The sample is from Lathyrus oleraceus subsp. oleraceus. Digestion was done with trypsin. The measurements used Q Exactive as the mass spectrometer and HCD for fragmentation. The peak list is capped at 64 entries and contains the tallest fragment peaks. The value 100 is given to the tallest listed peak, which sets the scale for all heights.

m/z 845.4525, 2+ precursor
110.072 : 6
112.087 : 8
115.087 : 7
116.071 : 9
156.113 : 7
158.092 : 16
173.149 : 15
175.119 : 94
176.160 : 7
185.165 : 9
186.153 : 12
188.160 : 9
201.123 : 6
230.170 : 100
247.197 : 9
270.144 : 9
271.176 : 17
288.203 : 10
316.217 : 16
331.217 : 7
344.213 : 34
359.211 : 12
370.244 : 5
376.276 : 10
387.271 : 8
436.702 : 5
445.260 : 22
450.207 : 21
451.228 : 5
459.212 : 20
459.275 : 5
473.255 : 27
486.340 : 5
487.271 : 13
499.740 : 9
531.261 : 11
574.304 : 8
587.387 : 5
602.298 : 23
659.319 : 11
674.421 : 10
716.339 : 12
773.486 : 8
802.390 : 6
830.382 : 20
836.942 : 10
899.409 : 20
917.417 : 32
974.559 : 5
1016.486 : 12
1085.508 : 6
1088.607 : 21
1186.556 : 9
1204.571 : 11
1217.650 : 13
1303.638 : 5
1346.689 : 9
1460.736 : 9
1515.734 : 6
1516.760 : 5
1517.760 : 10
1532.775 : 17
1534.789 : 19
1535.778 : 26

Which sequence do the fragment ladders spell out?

The precursor m/z of 845.4525 at charge 2+ translates to a neutral mass of 1688.890 Da.

y ions in order from the C-terminus, measured from water plus a proton (19.018):
y1 175.119: +156.101 = R
y2 288.203: +113.084 = L/I
y3 387.271: +99.068 = V
y4 486.340: +99.069 = V
y5 587.387: +101.047 = T
y6 674.421: +87.034 = S
y7 773.486: +99.065 = V
y9 974.559: +201.073 = a gap, perhaps N + S
y? 1088.607: +114.048 = maybe N, or G + G
y? 1217.650: +129.043 = E
y? 1346.689: +129.039 = E
Interval from the last y ion to the full peptide (MH+): 343.21 = N with the terminal +229.16

The b ladder begins at 1.007 (a proton) and is read from the N-terminus:
b1 344.213: +343.206 = N with the terminal +229.16
b2 473.255: +129.042 = E
b3 602.298: +129.043 = E
b4 659.319: +57.021 = G
b5 716.339: +57.020 = G
b6 830.382: +114.043 = N
b7 917.417: +87.035 = S
b8 1016.486: +99.069 = V
b10 1204.571: +188.085 = a gap, perhaps S + T
b11 1303.638: +99.067 = V
MH+ - H2O - last b ion: 368.25 = an unread stretch

The peptide matched here is [+229.1629]-NEEGGNSVSTVVLR; its mass is calculated as 1688.890 Da. The masses do not tell L from I, so that choice is not read from the ladders.

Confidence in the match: near certain, 99%
Annotated peaks:
y1 175.119
y2 288.203
y3 387.271
y4 486.340
y5 587.387
y6 674.421
y7 773.486
y9 974.559
y11 1088.607
y12 1217.650
y13 1346.689
b1 344.213
b2 473.255
b3 602.298
b4 659.319
b5 716.339
b6 830.382
b7 917.417
b8 1016.486
b10 1204.571
b11 1303.638
y1-NH3 158.092
y2-NH3 271.176
y3-NH3 370.244
b7-H2O 899.409
b9-H2O 1085.508
b10-H2O 1186.556
a1 316.217
a2 445.260
a3 574.304
a6 802.390
p-NH3++ 836.942
internal-TV 201.123
imm(R-NH3) 112.087
intact tag 230.170